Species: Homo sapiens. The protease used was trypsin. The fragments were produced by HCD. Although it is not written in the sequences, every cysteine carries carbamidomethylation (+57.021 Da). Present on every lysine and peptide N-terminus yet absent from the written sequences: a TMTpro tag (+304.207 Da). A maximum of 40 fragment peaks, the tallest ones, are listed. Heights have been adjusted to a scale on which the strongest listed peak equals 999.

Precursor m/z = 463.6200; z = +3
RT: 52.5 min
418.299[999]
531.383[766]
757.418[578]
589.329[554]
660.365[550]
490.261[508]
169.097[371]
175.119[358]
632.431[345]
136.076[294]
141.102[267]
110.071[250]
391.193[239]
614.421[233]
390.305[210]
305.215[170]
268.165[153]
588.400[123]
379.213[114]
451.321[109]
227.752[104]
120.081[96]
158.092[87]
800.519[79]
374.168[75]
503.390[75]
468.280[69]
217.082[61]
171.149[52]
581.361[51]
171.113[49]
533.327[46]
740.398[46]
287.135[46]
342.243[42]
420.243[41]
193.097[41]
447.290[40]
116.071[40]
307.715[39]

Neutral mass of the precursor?
(m/z − 1.00728) × 3 = 1387.838 Da.

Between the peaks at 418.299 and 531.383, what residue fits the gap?
Here the gap is 113.084, a match for leucine or isoleucine (L/I) with its residue mass of 113.084.

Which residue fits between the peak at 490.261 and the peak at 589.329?
That is a gap of 99.068, so it matches valine (V) (residue mass 99.068).

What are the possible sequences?
LITPAVVSER
Match confidence: 99%
Also possible: n/a

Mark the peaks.
418.299 (b1); 531.383 (b2); 757.418 (y7); 589.329 (y5); 660.365 (y6); 490.261 (y4); 169.097 (internal PA); 175.119 (y1); 632.431 (b3); 141.102 (internal PA-CO); 391.193 (y3); 614.421 (b3-H2O); 390.305 (a1); 305.215 (whole tag); 268.165 (internal PAV); 379.213 (y7++); 158.092 (y1-NH3); 800.519 (b5); 374.168 (y3-NH3); 503.390 (a2); 217.082 (internal SE); 171.113 (internal AV); 740.398 (y7-NH3); 287.135 (y2-NH3)

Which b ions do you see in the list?
b1, b2, b3 and b5.